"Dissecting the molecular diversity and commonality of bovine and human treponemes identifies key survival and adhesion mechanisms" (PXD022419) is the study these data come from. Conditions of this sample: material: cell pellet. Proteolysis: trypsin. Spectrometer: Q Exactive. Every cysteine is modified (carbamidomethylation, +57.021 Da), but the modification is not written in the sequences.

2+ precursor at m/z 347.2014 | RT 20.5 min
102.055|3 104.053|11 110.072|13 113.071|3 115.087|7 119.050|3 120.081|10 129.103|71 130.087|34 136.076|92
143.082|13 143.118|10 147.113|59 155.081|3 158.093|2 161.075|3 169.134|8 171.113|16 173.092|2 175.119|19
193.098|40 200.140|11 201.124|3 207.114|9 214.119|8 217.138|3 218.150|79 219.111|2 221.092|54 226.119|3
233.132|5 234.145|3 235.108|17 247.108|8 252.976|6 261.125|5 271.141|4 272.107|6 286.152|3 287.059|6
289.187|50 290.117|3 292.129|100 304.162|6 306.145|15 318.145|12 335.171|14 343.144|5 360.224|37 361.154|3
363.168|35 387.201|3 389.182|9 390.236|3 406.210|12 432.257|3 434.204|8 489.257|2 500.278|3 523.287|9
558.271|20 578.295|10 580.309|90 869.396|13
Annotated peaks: 292.129 -> internal-GYA | 136.076 -> imm(Y) | 580.309 -> y6 | 218.150 -> y2 | 129.103 -> y1-H2O | 147.113 -> y1 | 221.092 -> internal-GY | 289.187 -> y3 | 193.098 -> internal-GY-CO | 360.224 -> y4 | 363.168 -> internal-GYAA | 130.087 -> y1-NH3 | 235.108 -> internal-YA | 171.113 -> b2 | 306.145 -> internal-YAA | 143.082 -> internal-AA | 200.140 -> y2-H2O | 143.118 -> a2 | 523.287 -> y5 | 207.114 -> internal-YA-CO | 214.119 -> internal-AAA | 115.087 -> internal-AA-CO | 201.124 -> y2-NH3 | 387.201 -> b4-H2O
Match: IGYAAAK (99%)
Modifications: none
Monoisotopic mass: 692.3857 Da
Explained intensity: 77%
Neutral mass: 692.388 Da
Residues the ladder does not order: none